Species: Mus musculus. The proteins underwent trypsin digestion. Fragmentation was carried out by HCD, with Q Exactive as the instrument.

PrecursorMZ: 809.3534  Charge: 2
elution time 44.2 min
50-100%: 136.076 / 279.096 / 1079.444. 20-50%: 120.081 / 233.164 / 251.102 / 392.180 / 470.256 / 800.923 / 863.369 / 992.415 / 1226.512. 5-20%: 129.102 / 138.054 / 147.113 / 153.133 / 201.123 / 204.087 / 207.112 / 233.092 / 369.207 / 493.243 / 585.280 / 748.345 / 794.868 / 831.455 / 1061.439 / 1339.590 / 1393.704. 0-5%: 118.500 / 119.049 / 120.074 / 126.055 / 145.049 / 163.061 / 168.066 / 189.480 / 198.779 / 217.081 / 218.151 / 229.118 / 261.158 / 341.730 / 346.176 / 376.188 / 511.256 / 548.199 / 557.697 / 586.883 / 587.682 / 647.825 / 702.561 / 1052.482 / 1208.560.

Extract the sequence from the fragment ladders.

The precursor's neutral mass is 1616.692 Da, given m/z 809.3534 and charge 2+.

y ladder as read from the C-terminus, with water plus a proton (19.018) as the base:
y1 153.133: +134.115 = K(+6.02)
y3 369.207: +216.074 = a gap that may be D + T, or E + S (this step gives no order)
y4 470.256: +101.049 = T
y5 585.280: +115.024 = D
y6 748.345: +163.065 = Y
y7 863.369: +115.024 = D
y8 992.415: +129.046 = E
y9 1079.444: +87.029 = S
y10 1226.512: +147.068 = F
y11 1339.590: +113.078 = L/I
Step from the last y ion to MH+: 278.11 = a gap that may be D + Y, or F + M (this step gives no order)

For the b series, read from the N-terminus and start from a proton (1.007):
b2 279.096: +278.089 = a gap that may be D + Y, or M + M(+15.99) (this step gives no order)
b3 392.180: +113.084 = L/I

What the steps support is (278.089 Da)LFSEDYDT(216.074 Da)K[Label:13C(6)]; they leave the rest open. I and L are not distinguished.

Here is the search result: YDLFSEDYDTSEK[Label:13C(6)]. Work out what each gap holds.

278.089 Da is YD, whose residues add up to 278.090.
216.074 Da is SE, whose residues add up to 216.075.
Whole peptide: calculated 1616.683 Da, measured 1616.692.

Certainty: high
Peak assignments:
imm F	120.081
imm Y	136.076
y1	153.133
int(DL-CO)	201.123
int(SE)	217.081
int(DL)	229.118
int(LF-CO)	233.164
a2	251.102
int(LF)	261.158
b2	279.096
y3	369.207
int(DLF)	376.188
b3	392.180
y4	470.256
y5	585.280
y6	748.345
y7	863.369
y8	992.415
y9-H2O	1061.439
y9	1079.444
y10	1226.512
y11	1339.590